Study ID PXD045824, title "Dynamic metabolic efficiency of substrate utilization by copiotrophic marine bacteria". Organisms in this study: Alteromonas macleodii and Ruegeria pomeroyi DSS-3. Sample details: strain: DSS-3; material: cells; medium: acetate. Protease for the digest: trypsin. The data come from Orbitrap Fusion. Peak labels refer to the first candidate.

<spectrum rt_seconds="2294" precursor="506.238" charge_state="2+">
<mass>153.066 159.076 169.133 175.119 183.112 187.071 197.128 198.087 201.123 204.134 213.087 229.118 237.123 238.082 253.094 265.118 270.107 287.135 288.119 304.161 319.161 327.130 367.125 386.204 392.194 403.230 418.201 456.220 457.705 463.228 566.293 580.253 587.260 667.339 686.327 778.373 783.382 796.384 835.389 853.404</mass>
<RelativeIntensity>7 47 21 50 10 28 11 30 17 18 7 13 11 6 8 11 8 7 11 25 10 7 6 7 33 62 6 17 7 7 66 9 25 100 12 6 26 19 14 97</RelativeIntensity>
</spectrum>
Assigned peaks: {"175.119": "y1 +R", "304.161": "y2 +E", "403.230": "y3 +V", "566.293": "y4 +Y", "667.339": "y5 +T", "796.384": "y6 +E", "853.404": "y7 +G", "159.076": "b2 +GT", "287.135": "y2-NH3", "386.204": "y3-NH3", "778.373": "y6-H2O", "835.389": "y7-H2O", "418.201": "y7-H2O^2", "198.087": "b3-H2O", "327.130": "b4-H2O", "187.071": "internal GE", "201.123": "internal VE-CO", "229.118": "internal VE", "237.123": "internal TY-CO", "265.118": "internal TY", "270.107": "internal TGE-H2O", "288.119": "internal TGE"}
Likeliest peptide: GTGETYVER, probability 99%
Chemical formula: C42H66N12O17; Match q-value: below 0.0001; Order not fixed by the main ion series: G1-T2